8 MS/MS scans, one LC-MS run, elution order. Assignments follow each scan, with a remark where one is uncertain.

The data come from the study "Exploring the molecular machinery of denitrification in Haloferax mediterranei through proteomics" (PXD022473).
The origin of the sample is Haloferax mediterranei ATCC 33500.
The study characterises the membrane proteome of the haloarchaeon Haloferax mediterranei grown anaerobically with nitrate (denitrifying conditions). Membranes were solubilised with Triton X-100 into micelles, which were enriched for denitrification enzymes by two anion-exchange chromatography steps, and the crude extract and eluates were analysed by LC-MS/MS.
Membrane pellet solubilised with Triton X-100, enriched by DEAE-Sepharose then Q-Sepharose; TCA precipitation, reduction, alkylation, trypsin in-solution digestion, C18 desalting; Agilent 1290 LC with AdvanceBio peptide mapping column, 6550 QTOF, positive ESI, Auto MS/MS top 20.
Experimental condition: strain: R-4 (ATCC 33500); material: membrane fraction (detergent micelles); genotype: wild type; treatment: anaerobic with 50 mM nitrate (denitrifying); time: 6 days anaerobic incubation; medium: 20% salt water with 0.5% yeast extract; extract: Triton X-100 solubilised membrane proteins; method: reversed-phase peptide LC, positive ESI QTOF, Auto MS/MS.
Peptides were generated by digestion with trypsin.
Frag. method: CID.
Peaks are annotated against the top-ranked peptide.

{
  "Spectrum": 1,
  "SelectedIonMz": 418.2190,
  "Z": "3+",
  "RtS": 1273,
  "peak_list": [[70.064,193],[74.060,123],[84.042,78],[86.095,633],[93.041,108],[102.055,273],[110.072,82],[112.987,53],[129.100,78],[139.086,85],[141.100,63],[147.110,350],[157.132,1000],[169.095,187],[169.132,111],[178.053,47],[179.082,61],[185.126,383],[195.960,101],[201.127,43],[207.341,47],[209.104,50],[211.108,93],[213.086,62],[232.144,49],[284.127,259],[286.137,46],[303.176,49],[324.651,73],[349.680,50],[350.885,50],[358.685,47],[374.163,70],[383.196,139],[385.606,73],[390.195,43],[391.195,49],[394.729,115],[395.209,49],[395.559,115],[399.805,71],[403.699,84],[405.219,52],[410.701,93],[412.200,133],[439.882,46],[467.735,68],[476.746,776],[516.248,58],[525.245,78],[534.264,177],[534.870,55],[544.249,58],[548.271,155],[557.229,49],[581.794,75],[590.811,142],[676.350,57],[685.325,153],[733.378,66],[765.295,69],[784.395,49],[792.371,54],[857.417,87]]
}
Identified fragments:
147.110 y1 +K
74.060 y1^2+
390.195 y4 +GGE
548.271 y6 +AS
685.325 y7 +H
784.395 y8 +V
476.746 y10^2+ +PA
534.264 y11^2+ +D
590.811 y12^2+ +L
185.126 b2 +AL
467.735 y10-18^2+
525.245 y11-18^2+
581.794 y12-18^2+
157.132 a2
412.200 parent-17^3+
169.095 PA internal
209.104 HA internal
213.086 DP internal
70.064 Imm-P
86.095 Imm-L/I
102.055 Imm-E
110.072 Imm-H
Best match: ALDPAVHASGGEK via the M+1 peak
Match confidence: 0.99
Chemical formula: C53H86N16O19
Protein match: Chlor_Arch_YYY domain-containing protein (HFX_0662, I3R2C6)
Species: Haloferax mediterranei
Stretches of unproven order: P4-A5, A8-S9, G10-E12

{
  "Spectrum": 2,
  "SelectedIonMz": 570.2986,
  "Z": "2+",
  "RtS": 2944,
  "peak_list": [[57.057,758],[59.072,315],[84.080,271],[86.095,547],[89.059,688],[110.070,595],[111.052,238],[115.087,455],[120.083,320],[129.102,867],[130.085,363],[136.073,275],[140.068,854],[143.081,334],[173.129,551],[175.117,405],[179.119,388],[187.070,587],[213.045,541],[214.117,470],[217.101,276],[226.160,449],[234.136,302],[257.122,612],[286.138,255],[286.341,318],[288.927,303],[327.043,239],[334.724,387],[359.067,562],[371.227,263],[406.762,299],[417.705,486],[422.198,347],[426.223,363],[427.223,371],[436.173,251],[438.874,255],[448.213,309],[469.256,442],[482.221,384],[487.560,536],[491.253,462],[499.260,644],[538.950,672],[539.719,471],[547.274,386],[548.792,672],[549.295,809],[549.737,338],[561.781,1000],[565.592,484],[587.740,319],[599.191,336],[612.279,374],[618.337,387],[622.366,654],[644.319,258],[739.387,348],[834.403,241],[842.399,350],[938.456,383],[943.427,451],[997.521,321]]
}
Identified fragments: -
Best match: not identified

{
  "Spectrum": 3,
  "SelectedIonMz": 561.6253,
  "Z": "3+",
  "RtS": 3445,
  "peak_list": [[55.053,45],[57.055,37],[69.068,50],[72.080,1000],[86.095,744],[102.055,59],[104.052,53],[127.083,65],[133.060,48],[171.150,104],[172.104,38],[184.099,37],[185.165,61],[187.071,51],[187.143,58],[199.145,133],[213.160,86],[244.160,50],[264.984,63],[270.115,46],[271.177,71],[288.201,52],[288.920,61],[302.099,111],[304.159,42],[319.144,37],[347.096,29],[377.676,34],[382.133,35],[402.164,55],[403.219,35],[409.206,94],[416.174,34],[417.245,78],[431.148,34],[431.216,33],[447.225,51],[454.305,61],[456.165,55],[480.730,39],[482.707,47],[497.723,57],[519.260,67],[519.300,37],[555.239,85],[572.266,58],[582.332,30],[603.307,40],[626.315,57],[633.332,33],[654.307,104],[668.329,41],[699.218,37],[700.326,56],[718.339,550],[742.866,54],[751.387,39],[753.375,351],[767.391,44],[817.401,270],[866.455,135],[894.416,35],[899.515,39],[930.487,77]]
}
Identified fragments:
288.201 y2 +IR
417.245 y3 +E
603.307 y5 +GE
718.339 y6 +N[Deamidated]
817.401 y7 +V
409.206 y7^2+
930.487 y8 +I
742.866 y14^2+
199.145 b2 +VV
654.307 b7
753.375 b8 +V
866.455 b9 +I
271.177 y2-17
700.326 y6-18
171.150 a2
626.315 a7
185.165 VI-28 internal
187.071 GE internal
213.160 VI internal
302.099 DGE internal
72.080 Imm-V
86.095 Imm-L/I
102.055 Imm-E
Best match: VVGPDGEVIVN[Deamidated]GEEIR
Match confidence: 0.99
Chemical formula: C72H119N19O27
Mass error: +1.1 ppm
Protein match: Cytochrome B (norB, I3R6L7)
Species: Haloferax mediterranei
Stretches of unproven order: G3-E7, G12-E13, I15-R16

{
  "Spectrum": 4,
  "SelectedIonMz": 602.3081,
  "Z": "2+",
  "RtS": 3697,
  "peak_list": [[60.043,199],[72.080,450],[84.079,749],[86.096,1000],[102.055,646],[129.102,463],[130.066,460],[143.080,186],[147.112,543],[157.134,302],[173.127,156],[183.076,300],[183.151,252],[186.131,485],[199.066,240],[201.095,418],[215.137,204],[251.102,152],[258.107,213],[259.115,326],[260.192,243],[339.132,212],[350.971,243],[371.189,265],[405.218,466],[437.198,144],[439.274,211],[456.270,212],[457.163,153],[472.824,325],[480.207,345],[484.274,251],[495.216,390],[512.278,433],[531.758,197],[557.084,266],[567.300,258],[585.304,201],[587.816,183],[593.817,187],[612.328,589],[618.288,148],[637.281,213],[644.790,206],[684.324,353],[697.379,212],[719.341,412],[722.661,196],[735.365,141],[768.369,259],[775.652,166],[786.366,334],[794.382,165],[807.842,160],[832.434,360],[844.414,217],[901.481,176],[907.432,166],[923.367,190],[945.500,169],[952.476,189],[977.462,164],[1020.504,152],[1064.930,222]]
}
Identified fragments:
618.288 y5
719.341 y6 +T
832.434 y7 +L
945.500 y8 +L
258.107 b3 +AGE
371.189 b4 +L
484.274 b5 +L
86.096 Imm-L/I
102.055 Imm-E
Best match: AGELLTEAGWR via the M+1 peak
Match confidence: 0.45
Also possible: anything else (0.55)

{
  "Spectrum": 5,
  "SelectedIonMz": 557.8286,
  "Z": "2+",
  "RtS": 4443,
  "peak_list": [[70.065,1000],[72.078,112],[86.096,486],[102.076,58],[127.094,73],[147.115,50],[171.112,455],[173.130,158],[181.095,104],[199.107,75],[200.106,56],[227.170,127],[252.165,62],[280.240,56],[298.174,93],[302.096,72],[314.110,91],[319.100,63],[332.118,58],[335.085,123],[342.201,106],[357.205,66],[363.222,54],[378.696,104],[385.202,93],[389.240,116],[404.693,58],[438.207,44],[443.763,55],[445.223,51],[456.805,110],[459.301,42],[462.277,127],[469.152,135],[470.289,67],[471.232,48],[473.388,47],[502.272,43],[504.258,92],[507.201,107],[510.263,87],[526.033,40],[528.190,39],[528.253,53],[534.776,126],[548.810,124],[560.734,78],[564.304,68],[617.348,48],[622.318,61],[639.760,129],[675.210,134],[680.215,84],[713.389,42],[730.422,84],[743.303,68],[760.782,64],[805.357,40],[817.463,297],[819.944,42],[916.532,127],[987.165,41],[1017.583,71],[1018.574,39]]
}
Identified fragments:
147.115 y1 +K
389.240 y3 +IE
504.258 y4 +D
617.348 y5 +I
730.422 y6 +I
817.463 y7 +S
916.532 y8 +V
1017.583 y9 +T
199.107 b2 +PT
298.174 b3 +V
385.202 b4 +S
357.205 y6-17^2+
181.095 b2-18
171.112 a2
548.810 parent-18^2+
342.201 IID internal
70.065 Imm-P
72.078 Imm-V
86.096 Imm-L/I
Best match: PTVSIIDIEK
Match confidence: 0.90
Chemical formula: C50H87N11O17
Mass error: +13.0 ppm
Protein match: Nitrous-oxide reductase (nosZ, I3R9L6)
Species: Haloferax mediterranei
Stretches of unproven order: I8-E9

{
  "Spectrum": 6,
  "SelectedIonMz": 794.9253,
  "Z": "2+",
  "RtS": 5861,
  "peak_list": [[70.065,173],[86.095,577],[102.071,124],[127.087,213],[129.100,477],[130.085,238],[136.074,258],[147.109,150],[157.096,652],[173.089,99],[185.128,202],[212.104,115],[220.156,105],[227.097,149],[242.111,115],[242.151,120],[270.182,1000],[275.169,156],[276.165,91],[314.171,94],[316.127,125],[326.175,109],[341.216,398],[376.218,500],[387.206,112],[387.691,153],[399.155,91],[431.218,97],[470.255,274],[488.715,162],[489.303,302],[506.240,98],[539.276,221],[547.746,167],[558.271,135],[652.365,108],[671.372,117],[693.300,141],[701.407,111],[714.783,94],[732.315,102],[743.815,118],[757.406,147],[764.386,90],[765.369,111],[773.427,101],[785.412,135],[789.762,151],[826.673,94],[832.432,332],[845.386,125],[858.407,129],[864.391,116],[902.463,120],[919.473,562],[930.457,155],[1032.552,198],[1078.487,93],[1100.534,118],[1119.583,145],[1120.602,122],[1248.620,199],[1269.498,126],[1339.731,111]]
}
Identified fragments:
275.169 y2 +QK
376.218 y3 +T
489.303 y4 +L
832.432 y7 +DEV
919.473 y8 +S
1032.552 y9 +L
1119.583 y10 +S
1248.620 y11 +E
157.096 b1 +[Carbamyl]-I
270.182 b2 +L
341.216 b3 +A
470.255 b4 +E
757.406 b7 +SLS
1100.534 b10 +DEV
130.085 y1-17
902.463 y8-17
539.276 b5-18
652.365 b6-18
129.100 a1
185.128 LA internal
314.171 LAE internal
86.095 Imm-L/I
Best match: [Carbamyl]-ILAESLSDEVLTQK
Match confidence: 0.90
Chemical formula: C68H117N17O26
Mass error: +0.3 ppm
Protein match: Membrane protease subunit, stomatin/prohibitin (hflC, I3R0Y1)
Species: Haloferax mediterranei
Stretches of unproven order: D8-V10, Q13-K14

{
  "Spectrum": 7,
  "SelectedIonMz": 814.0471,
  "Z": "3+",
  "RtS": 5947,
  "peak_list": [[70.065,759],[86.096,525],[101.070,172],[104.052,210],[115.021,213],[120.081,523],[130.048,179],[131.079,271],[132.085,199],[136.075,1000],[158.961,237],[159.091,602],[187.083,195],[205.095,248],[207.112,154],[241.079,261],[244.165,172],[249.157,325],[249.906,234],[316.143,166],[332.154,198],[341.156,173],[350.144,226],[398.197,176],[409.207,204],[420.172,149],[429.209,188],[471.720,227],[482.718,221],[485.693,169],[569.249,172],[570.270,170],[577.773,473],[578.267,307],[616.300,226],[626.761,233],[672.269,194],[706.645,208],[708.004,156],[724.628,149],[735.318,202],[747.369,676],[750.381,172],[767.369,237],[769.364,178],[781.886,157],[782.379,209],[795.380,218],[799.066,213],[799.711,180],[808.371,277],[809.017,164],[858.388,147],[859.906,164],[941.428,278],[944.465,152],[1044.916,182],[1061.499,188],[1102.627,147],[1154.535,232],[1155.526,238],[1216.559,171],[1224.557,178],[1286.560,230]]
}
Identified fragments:
244.165 y2 +PK
747.369 y6
1061.499 y8 +WQ
1224.557 y9 +Y
858.388 y7-17
429.209 y7-18^2+
808.371 y13-17^2+
249.157 a2
409.207 PDPV internal
70.065 Imm-P
86.096 Imm-L/I
101.070 Imm-Q
120.081 Imm-F
136.075 Imm-Y
159.091 Imm-W
Best match: YIGFYYPDPVYWQPNYEPK via the M+1 peak
Match confidence: 0.35
Also possible: anything else (0.65)

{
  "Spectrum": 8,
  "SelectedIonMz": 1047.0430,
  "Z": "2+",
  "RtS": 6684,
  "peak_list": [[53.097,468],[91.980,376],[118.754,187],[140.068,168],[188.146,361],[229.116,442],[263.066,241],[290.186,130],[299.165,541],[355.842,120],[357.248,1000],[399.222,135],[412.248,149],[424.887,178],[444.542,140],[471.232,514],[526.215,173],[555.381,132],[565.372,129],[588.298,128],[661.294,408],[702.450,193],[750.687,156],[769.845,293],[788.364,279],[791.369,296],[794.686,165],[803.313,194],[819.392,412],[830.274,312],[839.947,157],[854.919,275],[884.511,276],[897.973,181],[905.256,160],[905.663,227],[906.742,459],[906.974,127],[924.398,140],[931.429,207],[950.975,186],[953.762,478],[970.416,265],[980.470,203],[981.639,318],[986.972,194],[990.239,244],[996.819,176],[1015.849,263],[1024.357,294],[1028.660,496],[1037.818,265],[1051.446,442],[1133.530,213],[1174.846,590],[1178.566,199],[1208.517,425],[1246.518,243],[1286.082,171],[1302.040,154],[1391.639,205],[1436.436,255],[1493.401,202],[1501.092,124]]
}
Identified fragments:
357.248 y3 +PIK
555.381 y5 +VV
702.450 y6 +F
839.947 y15^2+
884.511 y8-17
Best match: DALDIEEGDLVQAFVVPIK and a sodium ion in place of a proton (+21.982 Da), position not fixed by the fragments
Match confidence: 0.40
Also possible: anything else (0.60)